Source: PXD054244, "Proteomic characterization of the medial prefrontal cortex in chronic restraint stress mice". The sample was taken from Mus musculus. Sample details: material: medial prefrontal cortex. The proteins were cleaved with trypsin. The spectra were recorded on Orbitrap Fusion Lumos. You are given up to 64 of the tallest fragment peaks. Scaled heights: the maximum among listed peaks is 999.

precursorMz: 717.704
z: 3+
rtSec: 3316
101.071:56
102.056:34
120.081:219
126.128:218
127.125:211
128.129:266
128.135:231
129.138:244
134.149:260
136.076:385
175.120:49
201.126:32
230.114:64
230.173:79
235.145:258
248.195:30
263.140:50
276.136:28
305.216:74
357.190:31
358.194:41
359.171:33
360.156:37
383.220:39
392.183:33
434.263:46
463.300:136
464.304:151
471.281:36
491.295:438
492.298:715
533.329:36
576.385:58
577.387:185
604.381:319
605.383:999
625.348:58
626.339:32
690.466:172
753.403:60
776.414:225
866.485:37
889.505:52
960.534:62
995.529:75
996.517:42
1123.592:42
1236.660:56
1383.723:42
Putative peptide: YVEFTQFLQELQLEHAR
P(correct): 0.99
Modified residues: none
Backbone bonds with an ion: 11 of 16
Species: Mus musculus
Precursor neutral mass: 2150.090 Da
Order taken from the database: Y1-V2, F4-Q6, L13-E14, H15-A16
Interpreted peaks:
- 136.08: Y immonium
- 235.15: a2
- 120.08: F immonium
- 995.53: y8
- 753.40: y6
- 625.35: y5
- 1236.66: y10
- 101.07: Q immonium
- 263.14: b2
- 175.12: y1
- 1123.59: y9
- 1383.72: y11
- 383.22: y3
- 866.49: y7
- 102.06: E immonium
- 392.18: b3